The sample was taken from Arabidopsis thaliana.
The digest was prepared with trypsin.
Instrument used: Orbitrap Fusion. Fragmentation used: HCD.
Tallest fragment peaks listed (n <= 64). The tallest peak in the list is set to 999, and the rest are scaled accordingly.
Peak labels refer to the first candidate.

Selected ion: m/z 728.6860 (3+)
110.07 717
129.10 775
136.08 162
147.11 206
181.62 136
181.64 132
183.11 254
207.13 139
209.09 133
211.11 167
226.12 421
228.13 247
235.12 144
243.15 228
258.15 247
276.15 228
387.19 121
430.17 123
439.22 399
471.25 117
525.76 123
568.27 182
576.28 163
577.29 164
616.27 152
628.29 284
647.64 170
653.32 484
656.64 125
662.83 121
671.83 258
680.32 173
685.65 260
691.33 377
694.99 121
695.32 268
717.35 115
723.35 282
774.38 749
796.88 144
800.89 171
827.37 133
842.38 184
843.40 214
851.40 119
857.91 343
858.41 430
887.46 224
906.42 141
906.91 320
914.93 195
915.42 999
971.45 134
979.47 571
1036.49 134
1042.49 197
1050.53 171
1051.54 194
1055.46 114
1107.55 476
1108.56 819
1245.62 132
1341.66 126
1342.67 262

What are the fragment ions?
[(147.11, "y1"), (276.15, "y2"), (439.22, "y3"), (576.28, "y4"), (774.38, "y6"), (887.46, "y7"), (1050.53, "y8"), (525.76, "y8^2"), (1107.55, "y9"), (1341.66, "y11"), (914.93, "y16^2"), (228.13, "b2"), (471.25, "b4"), (843.40, "b8"), (129.10, "y1-H2O"), (258.15, "y2-H2O"), (662.83, "y11-NH3^2"), (906.42, "y16-NH3^2"), (211.11, "b2-NH3"), (568.27, "b5-NH3"), (430.17, "internal HYE"), (110.07, "Imm-H"), (136.08, "Imm-Y"), (1051.54, "y8 isotope")]

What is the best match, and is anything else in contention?
LNKDNGSNPHGYLPTHYEK (prob. 0.99)

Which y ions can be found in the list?
y1, y2, y3, y4, y6, y7, y8, y9, y11 and y16.